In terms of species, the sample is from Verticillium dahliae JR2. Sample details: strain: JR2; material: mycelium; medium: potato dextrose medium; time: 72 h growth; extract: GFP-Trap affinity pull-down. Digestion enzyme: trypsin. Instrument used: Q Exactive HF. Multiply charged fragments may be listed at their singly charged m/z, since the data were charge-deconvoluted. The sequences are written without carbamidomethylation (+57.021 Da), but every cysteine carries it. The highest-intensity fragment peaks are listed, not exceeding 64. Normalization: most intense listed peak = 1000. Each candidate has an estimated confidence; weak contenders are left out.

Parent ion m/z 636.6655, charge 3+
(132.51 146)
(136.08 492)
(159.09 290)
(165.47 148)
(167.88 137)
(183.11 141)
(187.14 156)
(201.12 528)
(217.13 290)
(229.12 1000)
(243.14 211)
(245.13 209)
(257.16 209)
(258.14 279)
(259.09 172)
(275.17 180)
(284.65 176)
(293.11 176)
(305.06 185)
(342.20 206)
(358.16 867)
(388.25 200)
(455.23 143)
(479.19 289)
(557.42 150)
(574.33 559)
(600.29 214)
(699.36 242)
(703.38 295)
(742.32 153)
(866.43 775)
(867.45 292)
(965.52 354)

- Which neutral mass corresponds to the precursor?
  1906.975 Da [(m/z − 1.00728) × 3].

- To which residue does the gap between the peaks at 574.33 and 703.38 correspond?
  The gap amounts to 129.05; the matching residue is glutamate (E) at residue mass 129.04.

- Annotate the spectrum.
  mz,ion
275.17,y2
388.25,y3
574.33,y4
703.38,y5
866.43,y6
965.52,y7
229.12,b2
358.16,b3
699.36,b6
257.16,y2-H2O
258.14,y2-NH3
201.12,a2
217.13,int. PF-CO
243.14,int. LE
245.13,int. PF
259.09,int. EE
293.11,int. YE
342.20,int. EVL
479.19,int. YEW
136.08,imm(Y)
159.09,imm(W)

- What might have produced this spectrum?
  VEEVLEPFVYEWIQK
Chance of being right: 0.99

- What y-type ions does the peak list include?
  y2, y3, y4, y5, y6 and y7.

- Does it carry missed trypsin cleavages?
  It has none.

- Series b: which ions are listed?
  b2, b3 and b6.

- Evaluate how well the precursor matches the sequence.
  The deviation from the calculated m/z of 636.6645 is +1.6 ppm.